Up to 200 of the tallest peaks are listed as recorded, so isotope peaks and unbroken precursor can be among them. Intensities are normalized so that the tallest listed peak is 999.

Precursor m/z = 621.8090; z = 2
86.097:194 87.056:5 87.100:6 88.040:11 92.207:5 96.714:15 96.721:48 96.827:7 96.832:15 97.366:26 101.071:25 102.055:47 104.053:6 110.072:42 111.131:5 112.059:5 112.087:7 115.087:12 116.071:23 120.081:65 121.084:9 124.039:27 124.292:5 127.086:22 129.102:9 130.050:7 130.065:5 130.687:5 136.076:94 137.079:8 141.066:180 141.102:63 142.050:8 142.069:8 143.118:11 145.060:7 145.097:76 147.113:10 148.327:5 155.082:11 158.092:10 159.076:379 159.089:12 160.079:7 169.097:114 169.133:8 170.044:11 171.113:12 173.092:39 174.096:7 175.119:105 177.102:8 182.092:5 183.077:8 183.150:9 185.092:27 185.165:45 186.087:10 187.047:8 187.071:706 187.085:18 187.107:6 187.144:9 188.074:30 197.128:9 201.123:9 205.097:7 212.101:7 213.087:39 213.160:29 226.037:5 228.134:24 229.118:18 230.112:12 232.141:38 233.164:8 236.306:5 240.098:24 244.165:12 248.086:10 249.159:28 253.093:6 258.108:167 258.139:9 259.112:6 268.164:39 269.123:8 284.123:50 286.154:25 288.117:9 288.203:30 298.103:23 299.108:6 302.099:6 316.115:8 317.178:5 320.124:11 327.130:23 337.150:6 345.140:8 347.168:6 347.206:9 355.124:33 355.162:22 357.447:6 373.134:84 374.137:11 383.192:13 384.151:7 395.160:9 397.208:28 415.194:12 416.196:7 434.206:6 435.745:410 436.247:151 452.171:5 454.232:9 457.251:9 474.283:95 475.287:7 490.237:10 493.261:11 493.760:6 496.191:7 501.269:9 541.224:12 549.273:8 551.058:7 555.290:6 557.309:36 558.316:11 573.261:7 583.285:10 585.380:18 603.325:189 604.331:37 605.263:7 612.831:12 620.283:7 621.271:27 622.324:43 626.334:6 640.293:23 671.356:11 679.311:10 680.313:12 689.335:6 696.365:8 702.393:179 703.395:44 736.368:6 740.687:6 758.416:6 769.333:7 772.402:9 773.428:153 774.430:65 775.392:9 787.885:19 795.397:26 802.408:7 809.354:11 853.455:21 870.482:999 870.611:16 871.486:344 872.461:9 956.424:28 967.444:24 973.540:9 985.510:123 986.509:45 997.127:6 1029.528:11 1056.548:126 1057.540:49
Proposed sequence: GEADPAVEWLR (confidence 99%)
Modifications: none; Molecular formula: C55H83N15O18; Theoretical neutral mass: 1241.6041 Da; Intensity explained: 74%; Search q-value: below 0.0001; From protein: Metal-dependent carboxypeptidase (Pden_3700, A1B8C3); Protein positions: 437-447; Order not shown by the fragments: G1-E2
Ion assignments:
L/I immonium 86.097
L/I immonium iso1 87.100
D immonium 88.040
E immonium 102.055
R-NH3 immonium 112.087
internal-PA-CO 141.102
internal-AV-CO 143.118
y1-NH3 158.092
a2 159.076
W immonium 159.089
a2 iso1 160.079
internal-PA 169.097
internal-AV 171.113
y1 175.119
internal-DP-CO 185.092
b2 187.071
internal-VE-CO 201.123
internal-DP 213.087
internal-VE 229.118
a3 230.112
b3-H2O 240.098
b3 258.108
b3 iso1 259.112
internal-PAV 268.164
internal-ADP 284.123
y2 288.203
internal-EAD-H2O 298.103
internal-EAD-H2O iso1 299.108
internal-EAD 316.115
a4 345.140
b4-H2O 355.124
internal-ADPA 355.162
b4 373.134
b4 iso1 374.137
internal-DPAV 383.192
internal-PAVE 397.208
y7(2+) 435.745
y7(2+) iso1 436.247
y3-NH3 457.251
y3 474.283
y3 iso1 475.287
y8(2+) 493.261
y8(2+) iso1 493.760
b6 541.224
internal-PAVEW 583.285
y4 603.325
y4 iso1 604.331
b7 640.293
y5 702.393
y5 iso1 703.395
b8 769.333
y6 773.428
y6 iso1 774.430
y7-NH3 853.455
y7 870.482
y7 iso1 871.486
y8 985.510
y8 iso1 986.509
y9 1056.548

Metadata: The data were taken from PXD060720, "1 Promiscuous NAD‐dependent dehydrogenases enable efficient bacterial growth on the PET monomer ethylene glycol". Species of origin: Paracoccus denitrificans SD1. Cell pellets lysed in detergent with heat and sonication, reduced (TCEP), alkylated (iodoacetamide), SP3 cleanup and tryptic digest, C18 desalting; nanoLC C18 reversed-phase, Orbitrap, data-independent acquisition. The protease here was trypsin. Instrument: Orbitrap Exploris 480; fragmentation: HCD.